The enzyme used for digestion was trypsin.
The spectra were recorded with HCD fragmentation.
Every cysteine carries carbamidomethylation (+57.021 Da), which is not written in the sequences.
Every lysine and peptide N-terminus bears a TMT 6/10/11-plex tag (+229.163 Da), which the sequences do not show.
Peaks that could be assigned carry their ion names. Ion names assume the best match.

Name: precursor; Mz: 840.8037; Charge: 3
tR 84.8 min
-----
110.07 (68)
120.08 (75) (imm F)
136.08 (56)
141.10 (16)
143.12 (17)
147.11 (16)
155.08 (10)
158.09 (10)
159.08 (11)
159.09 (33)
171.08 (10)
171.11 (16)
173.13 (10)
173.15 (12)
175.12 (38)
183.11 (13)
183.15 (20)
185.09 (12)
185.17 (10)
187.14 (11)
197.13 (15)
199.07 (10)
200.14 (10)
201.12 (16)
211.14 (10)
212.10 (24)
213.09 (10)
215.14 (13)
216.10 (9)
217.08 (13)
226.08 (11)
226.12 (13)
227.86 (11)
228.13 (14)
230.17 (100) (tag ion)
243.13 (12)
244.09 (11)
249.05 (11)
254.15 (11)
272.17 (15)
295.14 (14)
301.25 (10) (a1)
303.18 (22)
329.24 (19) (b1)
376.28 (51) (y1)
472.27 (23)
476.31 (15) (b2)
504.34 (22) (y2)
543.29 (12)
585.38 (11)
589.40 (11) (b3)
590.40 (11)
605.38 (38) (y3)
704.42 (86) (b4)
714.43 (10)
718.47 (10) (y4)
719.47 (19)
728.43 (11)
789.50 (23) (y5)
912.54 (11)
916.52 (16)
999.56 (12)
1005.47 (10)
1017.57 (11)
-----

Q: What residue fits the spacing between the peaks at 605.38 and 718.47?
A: Observed difference: 113.09. Matching residue: leucine or isoleucine (L/I). Residue mass: 113.08.

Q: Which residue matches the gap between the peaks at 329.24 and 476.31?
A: Gap 147.07: phenylalanine (F), residue mass 147.07.

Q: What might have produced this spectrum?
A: VFLDPNTLSEDGTIALTQK, 0.99